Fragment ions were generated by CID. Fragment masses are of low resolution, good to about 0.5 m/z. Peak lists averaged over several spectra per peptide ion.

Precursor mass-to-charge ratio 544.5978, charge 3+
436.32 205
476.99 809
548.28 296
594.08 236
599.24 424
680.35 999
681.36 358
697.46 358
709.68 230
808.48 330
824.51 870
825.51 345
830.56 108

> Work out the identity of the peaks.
[(548.28, "y5"), (824.51, "y7 +EF"), (476.99, "y8²⁺ +K"), (680.35, "b5"), (808.48, "b6 +K"), (599.24, "b9²⁺ +EFL"), (594.08, "b10-H3PO4²⁺"), (825.51, "y7 M+1")]

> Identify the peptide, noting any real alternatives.
RNS[Phospho]LEKEFLSSNK - near certain, 99%

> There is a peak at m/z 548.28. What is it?
mz=548.28; ion=y5; description=the last 5 residues (LSSNK), charge 1+

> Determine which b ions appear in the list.
b5, b6 and b9.

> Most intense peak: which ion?
Peak m/z 680.35 -> b5: the first 5 residues (RNSLE), charge 1+.